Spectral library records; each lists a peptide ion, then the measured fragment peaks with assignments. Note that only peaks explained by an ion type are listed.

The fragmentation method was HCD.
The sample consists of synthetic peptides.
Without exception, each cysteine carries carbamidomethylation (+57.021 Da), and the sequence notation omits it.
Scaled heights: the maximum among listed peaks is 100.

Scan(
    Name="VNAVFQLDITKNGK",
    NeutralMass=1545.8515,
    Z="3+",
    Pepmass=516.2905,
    mz=np.array([1163.644, 1016.570, 888.510, 775.429, 724.399, 715.887, 672.369, 667.378, 659.359, 658.861, 658.372, 631.859, 623.346, 582.325, 573.812, 573.320, 547.322, 510.618, 510.286, 508.792, 500.280, 499.787, 483.268, 444.763, 388.219, 384.224, 367.197, 356.230, 330.706, 318.178, 285.156, 276.134, 214.119, 197.092, 186.124, 171.113, 143.118, 120.081]),
    I=np.array([1, 1, 4, 4, 55, 6, 1, 100, 2, 2, 1, 34, 1, 85, 2, 1, 3, 13, 9, 8, 2, 1, 2, 2, 1, 3, 7, 2, 1, 1, 15, 3, 29, 7, 4, 1, 1, 2]),
    ann=["y10+", "y9+", "y8+", "y7+", "y13++", "y13-NH3++", "b12++", "y12++", "y12-NH3++ iso1", "y12-NH3++", "y12-H2O++", "y11++", "y11-NH3++", "y10++", "y10-NH3++", "y10-H2O++", "y5+", "precursor-NH3+++", "precursor-H2O+++", "y9++", "y9-NH3++", "y9-H2O++", "y13+++", "y8++", "y7++", "b4+", "b4-NH3+", "a4+", "y6++", "y3+", "b3+", "int FQ", "b2+", "b2-NH3+", "a2+", "int AV", "int AV-CO", "imm(F)"]
)
Match probability: 0.99

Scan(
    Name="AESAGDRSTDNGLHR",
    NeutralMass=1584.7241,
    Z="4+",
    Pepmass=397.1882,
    mz=np.array([649.812, 614.295, 605.779, 586.282, 585.785, 482.283, 462.555, 433.546, 409.866, 392.935, 312.177, 298.668, 241.644, 201.085, 175.119, 173.092, 159.076, 131.082, 110.071, 102.054]),
    I=np.array([15, 76, 11, 5, 5, 9, 100, 24, 12, 16, 10, 13, 4, 26, 6, 45, 15, 21, 6, 7]),
    ann=["y12++", "y11++", "y11-NH3++", "y10++ iso1", "y10++", "y4+", "y13+++", "y12+++", "y11+++", "precursor-NH3++++", "y2+", "y5++", "y4++", "b2+", "y1+", "a2+", "int SA", "int SA-CO", "imm(H)", "imm(E)"]
)
Match probability: 0.99

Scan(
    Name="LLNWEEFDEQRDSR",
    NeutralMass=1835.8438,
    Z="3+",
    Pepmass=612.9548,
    mz=np.array([862.390, 853.879, 805.847, 797.334, 788.355, 748.825, 655.785, 646.779, 607.282, 606.956, 591.264, 575.262, 537.567, 527.302, 526.742, 499.552, 499.304, 453.207, 395.694, 341.219, 331.172, 301.130, 273.135, 262.151, 228.135, 227.176, 199.181]),
    I=np.array([11, 1, 100, 6, 2, 29, 28, 2, 23, 4, 12, 4, 13, 1, 4, 1, 3, 1, 2, 11, 1, 2, 3, 11, 1, 29, 42]),
    ann=["y13++", "y13-NH3++", "y12++", "y12-NH3++", "b12++", "y11++", "y10++", "y10-H2O++", "precursor-NH3+++", "precursor-H2O+++", "y9++", "y13+++", "y12+++", "b4+", "y8++", "y11+++", "a4+", "y7++", "y6++", "b3+", "y5++", "int NW", "int NW-CO", "y2+", "int LN", "b2+", "a2+"]
)
Match probability: 0.99

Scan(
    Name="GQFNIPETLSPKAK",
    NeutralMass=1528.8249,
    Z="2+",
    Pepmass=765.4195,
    mz=np.array([1344.748, 1197.686, 1087.536, 1083.639, 970.557, 952.543, 873.500, 756.910, 756.408, 672.880, 664.368, 643.415, 599.350, 560.283, 543.256, 532.288, 530.331, 485.780, 447.198, 443.298, 430.171, 419.204, 375.203, 333.155, 262.119, 218.149, 186.087, 169.060, 147.113, 129.102]),
    I=np.array([4, 6, 2, 5, 100, 2, 1, 20, 6, 13, 2, 1, 3, 41, 25, 13, 6, 2, 10, 9, 2, 1, 3, 5, 5, 2, 11, 2, 3, 2]),
    ann=["y12+", "y11+", "b10+", "y10+", "y9+", "y9-H2O+", "y8+", "precursor-NH3++", "precursor-H2O++", "y12++", "y12-NH3++", "y6+", "y11++", "b5+", "b5-NH3+", "a5+", "y5+", "y9++", "b4+", "y4+", "b4-NH3+", "a4+", "int FNI", "b3+", "int FN", "y2+", "b2+", "b2-NH3+", "y1+", "y1-H2O+"]
)
Match probability: 0.99